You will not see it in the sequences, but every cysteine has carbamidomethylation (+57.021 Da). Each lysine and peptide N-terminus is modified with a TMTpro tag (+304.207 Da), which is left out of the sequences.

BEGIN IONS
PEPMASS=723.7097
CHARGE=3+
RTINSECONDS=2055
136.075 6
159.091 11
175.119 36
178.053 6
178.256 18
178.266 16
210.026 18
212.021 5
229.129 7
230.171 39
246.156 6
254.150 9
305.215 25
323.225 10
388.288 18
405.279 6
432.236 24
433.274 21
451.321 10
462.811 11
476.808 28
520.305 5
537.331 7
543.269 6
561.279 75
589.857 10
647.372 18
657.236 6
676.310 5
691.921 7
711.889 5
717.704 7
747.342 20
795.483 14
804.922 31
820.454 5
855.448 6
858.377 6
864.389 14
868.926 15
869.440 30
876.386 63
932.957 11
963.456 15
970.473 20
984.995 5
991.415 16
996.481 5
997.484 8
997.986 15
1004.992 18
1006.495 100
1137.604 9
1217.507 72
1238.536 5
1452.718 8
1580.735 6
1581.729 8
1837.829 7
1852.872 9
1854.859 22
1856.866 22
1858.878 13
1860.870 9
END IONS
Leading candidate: QSKPEDEADEWAR, 99%
Modifications: only the fixed ones | Formula: C81[13C]14H147N21[15N]4O32 | Calculated monoisotopic mass: 2168.0995 Da | Precursor mass error: +3.6 ppm | Explained intensity: 51% | Bond coverage: 11 of 12 | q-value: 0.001 | From protein: LIM domain-binding protein 3 (Ldb3, Q9JKS4) | Position in protein: 250-262 | Species: Mus musculus | Measured neutral mass: 2168.107 Da
Peaks accounted for: 175.119 [y1], 246.156 [y2], 432.236 [y3], 561.279 [y4], 676.310 [y5], 747.342 [y6], 876.386 [y7], 991.415 [y8], 1217.507 [y10], 868.926 [y12^2], 433.274 [b1], 520.305 [b2], 476.808 [b3^2], 589.857 [b5^2], 647.372 [b6^2], 711.889 [b7^2], 804.922 [b9^2], 869.440 [b10^2], 229.129 [y2-NH3], 543.269 [y4-H2O], 858.377 [y7-H2O], 405.279 [a1], 717.704 [precursor-H2O^3], 657.236 [int(PEDEAD)], 159.091 [immonium W], 305.215 [cleaved tag]

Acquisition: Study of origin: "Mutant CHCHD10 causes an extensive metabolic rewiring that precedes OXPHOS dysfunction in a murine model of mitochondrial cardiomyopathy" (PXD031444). Sample species: Mus musculus. The sample: material: heart. Protease used: trypsin. Precursors were fragmented using HCD; instrument: Orbitrap Fusion Lumos.